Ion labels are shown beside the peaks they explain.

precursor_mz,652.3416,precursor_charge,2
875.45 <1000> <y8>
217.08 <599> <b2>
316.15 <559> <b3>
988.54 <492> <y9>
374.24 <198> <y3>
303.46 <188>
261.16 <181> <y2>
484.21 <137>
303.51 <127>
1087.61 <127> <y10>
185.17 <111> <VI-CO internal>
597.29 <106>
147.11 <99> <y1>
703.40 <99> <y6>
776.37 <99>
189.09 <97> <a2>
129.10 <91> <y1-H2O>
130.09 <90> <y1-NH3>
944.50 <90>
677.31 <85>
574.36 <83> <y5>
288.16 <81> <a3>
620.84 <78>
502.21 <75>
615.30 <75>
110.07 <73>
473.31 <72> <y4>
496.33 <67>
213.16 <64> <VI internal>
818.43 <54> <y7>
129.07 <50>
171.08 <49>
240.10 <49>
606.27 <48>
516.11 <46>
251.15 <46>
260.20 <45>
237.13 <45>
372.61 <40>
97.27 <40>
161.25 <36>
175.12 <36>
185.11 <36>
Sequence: TDVIGDETVINK
Confidence: 0.99
Other possibilities: n/a
Modified residues: none | Chemical formula: C55H94N14O22 | Intensity explained: 70% | Bonds covered: 10 of 11 | Protein: COP9 signalosome complex subunit 6 (CSN6, Q9VCY3) | Protein positions: 104-115 | Neutral mass: 1302.669 Da | Order not fixed by the main ion series: T1-D2

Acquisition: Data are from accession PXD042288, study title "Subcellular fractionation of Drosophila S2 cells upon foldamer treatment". Taxon: Drosophila melanogaster. The study examines how synthetic foldamers that mimic double-stranded DNA affect the chromatin-bound proteome, with a focus on interference with the origin recognition complex. Drosophila cells were grown with 10 µM foldamer or without foldamer for 48 h, then separated into subcellular fractions for proteomic comparison. Recorded for this sample: material: cultured cells; medium: Schneider's Drosophila medium; time: 48 h. Proteins were subjected to digestion with trypsin. Fragmentation: HCD; instrument: Q Exactive HF.